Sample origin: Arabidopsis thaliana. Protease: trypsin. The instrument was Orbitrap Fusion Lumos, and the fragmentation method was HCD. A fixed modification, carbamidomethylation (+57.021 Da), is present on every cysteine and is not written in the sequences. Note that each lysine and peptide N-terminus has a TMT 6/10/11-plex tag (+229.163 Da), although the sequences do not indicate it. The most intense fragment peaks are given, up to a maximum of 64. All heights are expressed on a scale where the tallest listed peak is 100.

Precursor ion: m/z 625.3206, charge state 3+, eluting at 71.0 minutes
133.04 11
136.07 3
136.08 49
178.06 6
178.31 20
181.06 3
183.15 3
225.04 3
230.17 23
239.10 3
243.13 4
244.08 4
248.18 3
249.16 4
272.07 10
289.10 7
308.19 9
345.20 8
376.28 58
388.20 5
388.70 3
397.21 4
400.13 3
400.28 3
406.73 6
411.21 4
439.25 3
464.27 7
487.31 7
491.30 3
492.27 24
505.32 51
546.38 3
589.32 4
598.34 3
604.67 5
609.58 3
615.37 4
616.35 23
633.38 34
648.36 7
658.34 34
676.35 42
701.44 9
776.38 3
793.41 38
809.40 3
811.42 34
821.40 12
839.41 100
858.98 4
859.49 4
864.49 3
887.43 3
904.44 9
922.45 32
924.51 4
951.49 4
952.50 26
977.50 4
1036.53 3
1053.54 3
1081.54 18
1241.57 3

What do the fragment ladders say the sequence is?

The precursor appears at m/z 625.3206 with charge 3+; its neutral mass is 1872.940 Da.

y series, C-terminal residue first, counted from water plus a proton (19.018):
y1 376.28: +357.26 = K(+229.16)
y2 505.32: +129.04 = E
y3 633.38: +128.06 = Q
y4 793.41: +160.03 = C(+57.02)
y5 922.45: +129.04 = E
From: last y ion; to: whole peptide (MH+); difference: 951.50 = an unassigned stretch

Stepping through the b ions from the N-terminus, beginning from a proton (1.007):
b1 345.20: +344.19 = D with the terminal +229.16
b2 492.27: +147.07 = F
b3 589.32: +97.05 = P
b4 676.35: +87.03 = S
b5 839.41: +163.06 = Y
b6 952.50: +113.09 = L/I
b7 1081.54: +129.04 = E
b8 1241.57: +160.03 = C(+57.02)
MH+ minus water minus the last b ion: 614.37 = an unassigned stretch

The match is the peptide DFPSYIECQEK. Its calculated mass is 1872.933 Da. The masses do not tell L from I, so that choice is not read from the ladders.

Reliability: confident
Peak annotations: imm. C(cam) 133.04, imm. Y 136.08, intact tag 230.17, IE internal 243.13, CQ internal 289.10, y3-H2O^2 308.19, b1 345.20, y1 376.28, y4-H2O^2 388.20, y4-NH3^2 388.70, y4^2 397.21, a2 464.27, y2-H2O 487.31, b2 492.27, y2 505.32, b3 589.32, y3-H2O 615.37, y3-NH3 616.35, y3 633.38, a4 648.36, b4-H2O 658.34, b4 676.35, y4-NH3 776.38, y4 793.41, a5 811.42, b5-H2O 821.40, b5 839.41, y5-H2O 904.44, y5 922.45, b6 952.50, a7 1053.54, b7 1081.54, b8 1241.57